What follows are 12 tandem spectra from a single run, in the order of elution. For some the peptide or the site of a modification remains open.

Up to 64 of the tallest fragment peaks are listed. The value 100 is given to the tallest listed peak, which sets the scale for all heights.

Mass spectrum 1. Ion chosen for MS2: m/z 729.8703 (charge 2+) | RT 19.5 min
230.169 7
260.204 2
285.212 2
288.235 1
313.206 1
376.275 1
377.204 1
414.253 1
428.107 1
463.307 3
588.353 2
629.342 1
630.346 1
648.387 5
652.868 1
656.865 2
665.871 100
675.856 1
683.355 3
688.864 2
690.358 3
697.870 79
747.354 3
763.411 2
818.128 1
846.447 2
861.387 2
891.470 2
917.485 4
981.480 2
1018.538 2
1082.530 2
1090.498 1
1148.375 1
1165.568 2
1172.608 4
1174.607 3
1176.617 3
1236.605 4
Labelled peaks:
- y1 +K(tmt), 376.275
- y2 +S, 463.307
- y4 +NA, 648.387
- y5 +D, 763.411
- y7 +AM(ox), 981.480
- y8 +T, 1082.530
- b1 +(tmt)-M(ox), 377.204
- y6-CH4SO, 846.447
- y7-CH4SO, 917.485
- y8-CH4SO, 1018.538
- b2-CH4SO, 414.253
- b5-CH4SO, 747.354
- precursor-CH4SO(2+), 697.870
- tag ion, 230.169
Candidates, best first:
  (tmt)-M(ox)TAM(ox)DNASK(tmt) (prob. 90%)
Precursor mass error: +0.0 ppm; Source protein: ATP synthase subunit gamma (ATP5F1C, A0ABI7YGW2); Position in protein: 254-262; Protein's organism: Felis catus; Precursor neutral mass: 1457.726 Da; Order not fixed by the main ion series: A3-M4, N6-A7

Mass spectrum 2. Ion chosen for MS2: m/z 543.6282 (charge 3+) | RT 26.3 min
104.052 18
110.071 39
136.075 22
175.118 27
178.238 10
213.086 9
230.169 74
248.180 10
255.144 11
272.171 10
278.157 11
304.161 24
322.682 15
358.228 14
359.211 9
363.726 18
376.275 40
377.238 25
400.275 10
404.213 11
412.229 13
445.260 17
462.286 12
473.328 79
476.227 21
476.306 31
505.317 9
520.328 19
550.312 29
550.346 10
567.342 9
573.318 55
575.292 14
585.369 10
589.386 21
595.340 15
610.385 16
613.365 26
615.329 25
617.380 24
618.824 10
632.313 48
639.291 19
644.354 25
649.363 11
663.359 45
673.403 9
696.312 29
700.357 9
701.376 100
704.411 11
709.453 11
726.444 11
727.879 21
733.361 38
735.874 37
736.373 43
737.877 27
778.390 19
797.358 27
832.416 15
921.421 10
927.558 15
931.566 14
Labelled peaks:
- y1 +R, 175.118
- y2 +E, 304.161
- y8(2+), 618.824
- b5(2+), 550.312
- b7(2+) +PE, 663.359
- b8(2+) +E, 727.879
- imm Y, 136.075
- tag ion, 230.169
Candidates, best first:
  (tmt)-YGYEK(tmt)PEER (prob. 90%)
Precursor mass error: +1.0 ppm; Source protein: UBC core domain-containing protein (UBE2G1, A0ABI7XIA6); Position in protein: 102-110; Protein's organism: Felis catus; Precursor neutral mass: 1627.863 Da; Order not fixed by the main ion series: G2-K5, P6-E7

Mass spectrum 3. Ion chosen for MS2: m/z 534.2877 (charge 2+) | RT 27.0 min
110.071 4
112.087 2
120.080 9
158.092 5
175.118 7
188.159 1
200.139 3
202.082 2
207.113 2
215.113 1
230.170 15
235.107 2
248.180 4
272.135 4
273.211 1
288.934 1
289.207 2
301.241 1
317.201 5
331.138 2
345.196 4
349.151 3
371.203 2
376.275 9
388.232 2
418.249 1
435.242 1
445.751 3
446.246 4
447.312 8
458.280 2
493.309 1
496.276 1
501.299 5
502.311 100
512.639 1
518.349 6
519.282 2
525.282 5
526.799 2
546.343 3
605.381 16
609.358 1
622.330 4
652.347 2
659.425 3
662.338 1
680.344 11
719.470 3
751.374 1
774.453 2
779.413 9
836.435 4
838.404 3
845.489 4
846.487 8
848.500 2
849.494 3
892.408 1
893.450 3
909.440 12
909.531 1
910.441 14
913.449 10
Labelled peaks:
- y1 +R, 175.118
- y4 +VGG, 388.232
- y6 +SF, 622.330
- y7 +E, 751.374
- b1 +(tmt)-S, 317.201
- b2 +E, 446.246
- b4 +SF, 680.344
- b5 +V, 779.413
- b6 +G, 836.435
- b7 +G, 893.450
- y1-NH3, 158.092
- y2-NH3, 215.113
- y3-NH3, 272.135
- y4-NH3, 371.203
- b4-H2O, 662.338
- a1, 289.207
- a2, 418.249
- a4, 652.347
- precursor-H2O(2+), 525.282
- imm R-NH3, 112.087
- imm F, 120.080
- tag ion, 230.170
Candidates, best first:
  (tmt)-SESFVGGR (prob. 99%)
Precursor mass error: -0.2 ppm; Source protein: Succinate-semialdehyde dehydrogenase (ALDH5A1, A0ABI7ZDB1); Position in protein: 49-56; Protein's organism: Felis catus; Precursor neutral mass: 1066.561 Da; Order not fixed by the main ion series: S3-F4

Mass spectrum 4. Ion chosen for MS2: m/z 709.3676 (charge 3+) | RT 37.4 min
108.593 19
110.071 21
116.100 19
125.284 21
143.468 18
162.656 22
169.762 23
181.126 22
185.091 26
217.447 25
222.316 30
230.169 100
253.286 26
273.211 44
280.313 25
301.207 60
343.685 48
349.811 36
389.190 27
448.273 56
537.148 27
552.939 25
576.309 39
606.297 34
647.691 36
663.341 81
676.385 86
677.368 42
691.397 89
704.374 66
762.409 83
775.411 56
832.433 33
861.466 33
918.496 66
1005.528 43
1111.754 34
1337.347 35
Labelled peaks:
- y6, 576.309
- y7 +S, 663.341
- y8 +V, 762.409
- y10 +GV, 918.496
- y11 +S, 1005.528
- b6, 704.374
- b7 +A, 775.411
- b8 +G, 832.433
- tag ion, 230.169
Candidates, best first:
  (tmt)-SAATSGAGSTTSGVVSGSLGSR (prob. 90%)
Precursor mass error: -0.2 ppm; Source protein: HECT-type E3 ubiquitin transferase (HUWE1, A0ABI7WBH8); Position in protein: 1889-1910; Protein's organism: Felis catus; Precursor neutral mass: 2125.081 Da; Order not fixed by the main ion series: S1-G6, S9-T11, G13-V14, G17-R22

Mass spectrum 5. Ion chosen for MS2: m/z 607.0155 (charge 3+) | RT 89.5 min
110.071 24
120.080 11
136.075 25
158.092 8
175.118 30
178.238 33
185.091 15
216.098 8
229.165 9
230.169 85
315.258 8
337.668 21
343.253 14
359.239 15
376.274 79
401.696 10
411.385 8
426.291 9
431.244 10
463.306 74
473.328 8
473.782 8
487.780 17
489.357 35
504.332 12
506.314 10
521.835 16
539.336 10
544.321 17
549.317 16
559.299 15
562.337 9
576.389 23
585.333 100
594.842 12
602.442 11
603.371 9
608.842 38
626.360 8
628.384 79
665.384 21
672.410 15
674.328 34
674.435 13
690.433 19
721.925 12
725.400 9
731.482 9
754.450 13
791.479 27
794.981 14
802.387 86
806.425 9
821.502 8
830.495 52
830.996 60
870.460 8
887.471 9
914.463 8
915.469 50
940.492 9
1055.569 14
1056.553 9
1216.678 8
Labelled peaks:
- y1 +K(tmt), 376.274
- y2 +S, 463.306
- y3 +L, 576.389
- y4 +N, 690.433
- y5 +T, 791.479
- b2 +(tmt)-SN, 431.244
- b3 +Q, 559.299
- b4 +D, 674.328
- b5 +Q, 802.387
- b6 +I, 915.469
- a6, 887.471
- tag ion, 230.169
Candidates, best first:
  (tmt)-SNQDQILTNLSK(tmt) (prob. 99%)
Precursor mass error: -0.3 ppm; Source protein: Procollagen C-endopeptidase enhancer (PCOLCE, A0ABI7W876); Position in protein: 533-544; Protein's organism: Felis catus; Precursor neutral mass: 1818.025 Da; Order not fixed by the main ion series: S1-N2
Probable co-eluting peptide: (tmt)-ILGDPEALR (2+, m/z 606.86): y1 175.118, y3 359.239, y5 585.333, b4 628.384, y8 870.460

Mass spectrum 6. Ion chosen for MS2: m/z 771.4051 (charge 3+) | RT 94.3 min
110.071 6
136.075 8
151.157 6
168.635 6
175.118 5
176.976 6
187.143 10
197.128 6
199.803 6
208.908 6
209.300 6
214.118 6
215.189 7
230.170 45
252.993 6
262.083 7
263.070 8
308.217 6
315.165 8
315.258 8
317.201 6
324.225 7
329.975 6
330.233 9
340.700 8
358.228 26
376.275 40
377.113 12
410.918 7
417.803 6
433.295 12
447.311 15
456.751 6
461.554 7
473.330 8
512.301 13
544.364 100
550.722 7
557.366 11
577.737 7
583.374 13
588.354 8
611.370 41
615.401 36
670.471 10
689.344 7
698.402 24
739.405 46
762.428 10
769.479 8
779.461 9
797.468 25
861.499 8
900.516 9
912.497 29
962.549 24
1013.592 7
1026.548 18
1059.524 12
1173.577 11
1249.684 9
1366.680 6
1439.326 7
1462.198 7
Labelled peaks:
- y1 +K(tmt), 376.275
- y2 +A, 447.311
- y3 +P, 544.364
- y4 +A, 615.401
- y7 +TYM(ox), 1026.548
- b2 +(tmt)-GA, 358.228
- b4 +PG, 512.301
- b5 +V, 611.370
- b6 +S, 698.402
- b7 +V, 797.468
- b8 +D, 912.497
- b9 +M(ox), 1059.524
- b10 +N, 1173.577
- y6-CH4SO, 861.499
- y7-CH4SO, 962.549
- b7-H2O, 779.461
- a2, 330.233
- a5, 583.374
- a7, 769.479
- M(ox)N internal, 262.083
- DM(ox) internal, 263.070
- DM(ox)N internal, 377.113
- imm Y, 136.075
- tag ion, 230.170
Candidates, best first:
  (tmt)-GAPGVSVDM(ox)NITYM(ox)APAK(tmt) (prob. 99%)
Precursor mass error: -1.0 ppm; Source protein: Thioesterase domain-containing protein (ACOT13, A0ABI7ZDU6); Position in protein: 78-95; Protein's organism: Felis catus; Precursor neutral mass: 2311.193 Da; Order not fixed by the main ion series: G1-A2, P3-G4, T12-M14

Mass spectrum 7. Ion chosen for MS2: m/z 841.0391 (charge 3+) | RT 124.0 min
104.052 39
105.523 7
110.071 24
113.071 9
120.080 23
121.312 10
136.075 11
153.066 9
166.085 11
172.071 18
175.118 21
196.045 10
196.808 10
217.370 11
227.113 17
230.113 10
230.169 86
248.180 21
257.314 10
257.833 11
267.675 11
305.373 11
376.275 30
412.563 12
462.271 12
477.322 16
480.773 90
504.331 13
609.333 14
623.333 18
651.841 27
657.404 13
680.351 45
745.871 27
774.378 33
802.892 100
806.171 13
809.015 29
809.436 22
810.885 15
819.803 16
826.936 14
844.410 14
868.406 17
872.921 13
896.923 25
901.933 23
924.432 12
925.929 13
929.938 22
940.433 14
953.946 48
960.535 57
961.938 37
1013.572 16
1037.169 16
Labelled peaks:
- y1 +F, 166.085
- b4, 960.535
- b4(2+), 480.773
- b7(2+) +PGM, 623.333
- b8(2+) +G, 651.841
- b9(2+) +G, 680.351
- b10(2+) +M, 745.871
- b11(2+) +G, 774.378
- b12(2+) +G, 802.892
- b13(2+) +M, 868.406
- b14(2+) +G, 896.923
- b16(2+) +GG, 953.946
- GGG internal, 172.071
- imm M, 104.052
- imm F, 120.080
- tag ion, 230.169
Candidates, best first:
  (tmt)-EEK(tmt)DPGMGGMGGMGGGMGGGM(ox)F (prob. 50%)
  (tmt)-EEK(tmt)DPGMGGMGGMGGGM(ox)GGGMF (prob. 45%)
Source protein: 60 kDa heat shock protein, mitochondrial (A0ABI7YC12); Position in protein: 542-563; Protein's organism: Felis catus; Precursor neutral mass: 2520.095 Da

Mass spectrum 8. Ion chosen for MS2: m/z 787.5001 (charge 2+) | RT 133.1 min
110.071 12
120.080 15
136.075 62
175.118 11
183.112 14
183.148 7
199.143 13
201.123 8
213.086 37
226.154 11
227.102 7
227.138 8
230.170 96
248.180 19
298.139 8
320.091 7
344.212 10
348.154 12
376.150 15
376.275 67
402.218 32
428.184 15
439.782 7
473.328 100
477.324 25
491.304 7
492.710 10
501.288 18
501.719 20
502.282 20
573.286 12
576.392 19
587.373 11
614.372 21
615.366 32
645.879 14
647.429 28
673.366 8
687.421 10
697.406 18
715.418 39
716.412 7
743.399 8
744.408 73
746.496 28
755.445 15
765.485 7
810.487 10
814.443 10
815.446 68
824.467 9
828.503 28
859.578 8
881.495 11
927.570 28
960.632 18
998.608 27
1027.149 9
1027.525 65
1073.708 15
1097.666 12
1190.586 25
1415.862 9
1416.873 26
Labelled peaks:
- y1 +K(tmt), 376.275
- y2 +T, 477.324
- y3 +V, 576.392
- y4 +A, 647.429
- y5 +V, 746.496
- y6 +I, 859.578
- y7 +T, 960.632
- y8 +L, 1073.708
- b2 +(tmt)-GD, 402.218
- b3 +V, 501.288
- b4 +L, 614.372
- b5 +T, 715.418
- b6 +I, 828.503
- b7 +V, 927.570
- b8 +A, 998.608
- b5-H2O, 697.406
- b6-H2O, 810.487
- a5, 687.421
- tag ion, 230.170
Candidates, best first:
  (tmt)-GDVLTIVAVTK(tmt) (prob. 99%)
Precursor mass error: +0.0 ppm; Source protein: Tyrosine-protein kinase (CSK, A0ABI8A1D8); Position in protein: 33-43; Protein's organism: Felis catus; Precursor neutral mass: 1572.986 Da; Order not fixed by the main ion series: G1-D2

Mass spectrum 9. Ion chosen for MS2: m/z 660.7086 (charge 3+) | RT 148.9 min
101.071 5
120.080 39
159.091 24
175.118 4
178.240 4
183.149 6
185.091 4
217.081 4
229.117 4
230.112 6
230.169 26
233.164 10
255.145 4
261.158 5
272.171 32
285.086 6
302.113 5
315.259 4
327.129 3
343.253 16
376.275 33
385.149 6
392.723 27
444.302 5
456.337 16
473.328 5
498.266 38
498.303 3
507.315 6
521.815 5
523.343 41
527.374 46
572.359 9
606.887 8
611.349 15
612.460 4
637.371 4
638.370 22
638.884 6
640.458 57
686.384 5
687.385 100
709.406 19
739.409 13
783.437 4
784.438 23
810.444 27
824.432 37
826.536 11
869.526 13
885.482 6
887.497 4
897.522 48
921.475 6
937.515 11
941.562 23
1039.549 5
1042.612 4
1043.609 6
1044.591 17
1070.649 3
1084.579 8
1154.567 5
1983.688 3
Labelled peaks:
- y1 +R, 175.118
- y2 +P, 272.171
- y4 +PE, 498.266
- y5 +L, 611.349
- y6 +Q, 739.409
- y7 +A, 810.444
- y9 +TQ, 1039.549
- y10 +D, 1154.567
- b1 +(tmt)-L, 343.253
- b2 +I, 456.337
- b3 +A, 527.374
- b4 +L, 640.458
- b5 +W, 826.536
- b6 +D, 941.562
- b7 +T, 1042.612
- y2-NH3, 255.145
- y8-NH3, 921.475
- a1, 315.259
- a4, 612.460
- imm Q, 101.071
- imm W, 159.091
- tag ion, 230.169
Candidates, best first:
  (tmt)-LIALWDTQAQLPEPR (prob. 99%)
Precursor mass error: -0.2 ppm; Source protein: Amine oxidase domain-containing protein (PAOX, A0ABI7X9X9); Position in protein: 495-509; Protein's organism: Felis catus; Precursor neutral mass: 1979.104 Da; Order not fixed by the main ion series: P12-E13

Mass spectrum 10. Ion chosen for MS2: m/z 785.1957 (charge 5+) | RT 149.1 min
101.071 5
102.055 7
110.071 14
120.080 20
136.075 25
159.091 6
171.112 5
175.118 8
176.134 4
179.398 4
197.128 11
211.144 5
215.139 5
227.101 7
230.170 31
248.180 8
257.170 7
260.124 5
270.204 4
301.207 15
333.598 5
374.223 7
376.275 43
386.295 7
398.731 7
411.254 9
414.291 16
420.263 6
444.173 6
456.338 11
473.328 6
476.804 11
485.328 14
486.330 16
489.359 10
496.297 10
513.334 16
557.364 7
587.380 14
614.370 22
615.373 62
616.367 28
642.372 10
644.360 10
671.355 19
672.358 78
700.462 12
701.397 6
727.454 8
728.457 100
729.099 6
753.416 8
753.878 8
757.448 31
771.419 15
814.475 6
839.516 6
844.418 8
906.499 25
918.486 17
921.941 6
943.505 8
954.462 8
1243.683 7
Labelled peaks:
- y1 +K(tmt), 376.275
- y2 +H, 513.334
- y2(2+), 257.170
- y3 +E, 642.372
- y4 +E, 771.419
- y5 +F, 918.486
- b2 +(tmt)-IL, 456.338
- b3 +C(cam), 616.367
- b5 +PT, 814.475
- b6 +E, 943.505
- b12(2+), 844.418
- y4-H2O, 753.416
- b11-H2O(2+), 753.878
- b14-H2O(2+), 954.462
- imm Q, 101.071
- imm E, 102.055
- imm H, 110.071
- imm F, 120.080
- imm Y, 136.075
- tag ion, 230.170
Candidates, best first:
  (tmt)-ILC(cam)PTEEEVSHYHTLYM(ox)QALETLFEEHK(tmt) (prob. 90%)
Precursor mass error: +1.3 ppm; Source protein: Acyltransferase (MOGAT3, A0ABI7W8V4); Position in protein: 299-326; Protein's organism: Felis catus; Precursor neutral mass: 3920.942 Da; Order not fixed by the main ion series: I1-L2, P4-T5, E7-Y12, H13-L23

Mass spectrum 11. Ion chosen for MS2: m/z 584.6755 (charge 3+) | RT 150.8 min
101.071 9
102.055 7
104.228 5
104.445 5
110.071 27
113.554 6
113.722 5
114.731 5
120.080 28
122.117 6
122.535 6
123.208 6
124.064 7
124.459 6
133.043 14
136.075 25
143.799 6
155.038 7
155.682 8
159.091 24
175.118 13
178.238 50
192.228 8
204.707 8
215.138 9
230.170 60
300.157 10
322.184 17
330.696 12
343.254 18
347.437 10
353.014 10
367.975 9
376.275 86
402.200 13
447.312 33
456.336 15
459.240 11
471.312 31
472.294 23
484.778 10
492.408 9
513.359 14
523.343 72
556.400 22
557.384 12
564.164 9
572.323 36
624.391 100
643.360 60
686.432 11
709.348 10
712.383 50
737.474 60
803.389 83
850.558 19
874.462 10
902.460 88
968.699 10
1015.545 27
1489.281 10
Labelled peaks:
- y1 +K(tmt), 376.275
- y2 +F, 523.343
- y3 +T, 624.391
- y4 +L, 737.474
- y5 +I, 850.558
- b2 +(tmt)-DN, 459.240
- b3 +I, 572.323
- b4 +A, 643.360
- b5 +C(cam), 803.389
- b6 +V, 902.460
- b7 +I, 1015.545
- a6, 874.462
- LT internal, 215.138
- imm F, 120.080
- imm C(cam), 133.043
- tag ion, 230.170
Candidates, best first:
  (tmt)-DNIAC(cam)VILTFK(tmt) (prob. 99%)
Precursor mass error: -0.6 ppm; Source protein: Glucose-6-phosphate 1-dehydrogenase (G6PD, A0ABI7VT67); Position in protein: 268-278; Protein's organism: Felis catus; Precursor neutral mass: 1751.005 Da; Order not fixed by the main ion series: D1-N2

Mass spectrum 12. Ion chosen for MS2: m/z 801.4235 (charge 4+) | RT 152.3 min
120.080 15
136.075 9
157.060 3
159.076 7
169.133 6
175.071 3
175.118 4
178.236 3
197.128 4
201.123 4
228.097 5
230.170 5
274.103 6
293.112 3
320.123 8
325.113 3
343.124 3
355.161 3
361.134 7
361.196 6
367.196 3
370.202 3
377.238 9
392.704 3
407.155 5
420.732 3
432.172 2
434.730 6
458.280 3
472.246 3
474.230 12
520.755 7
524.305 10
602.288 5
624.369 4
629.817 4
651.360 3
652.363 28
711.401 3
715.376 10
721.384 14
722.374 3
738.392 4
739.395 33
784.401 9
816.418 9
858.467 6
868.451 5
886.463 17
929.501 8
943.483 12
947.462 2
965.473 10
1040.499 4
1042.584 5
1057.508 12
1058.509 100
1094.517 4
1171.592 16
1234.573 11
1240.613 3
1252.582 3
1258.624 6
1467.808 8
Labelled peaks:
- y1 +R, 175.118
- y4 +PSD, 474.230
- y5 +Q, 602.288
- y7 +TI, 816.418
- y8 +L, 929.501
- y9 +L, 1042.584
- y14, 1467.808
- b2 +(tmt)-LD, 458.280
- b4 +QE, 715.376
- b6 +SY, 965.473
- b7 +E, 1094.517
- b9 +AS, 1252.582
- b5-H2O, 784.401
- b6-H2O, 947.462
- b9-H2O, 1234.573
- imm Y, 136.075
- tag ion, 230.170
Candidates, best first:
  (tmt)-LDQESYEASVPVSTPAGSLLLTIQPSDR (prob. 90%)
Precursor mass error: +1.3 ppm; Source protein: Cadherin domain-containing protein (CDH16, A0ABI7W4K3); Position in protein: 564-591; Protein's organism: Felis catus; Precursor neutral mass: 3201.665 Da; Order not fixed by the main ion series: L1-D2, Q3-E4, S5-Y6, A8-S9, V10-T14, P15-L19, T22-I23, P25-D27

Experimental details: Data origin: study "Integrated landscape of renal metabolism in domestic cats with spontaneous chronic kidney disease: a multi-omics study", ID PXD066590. The sample analysed here came from Felis catus. Experimental condition: material: kidney cortex. Protease: trypsin. The data come from Orbitrap Fusion Lumos.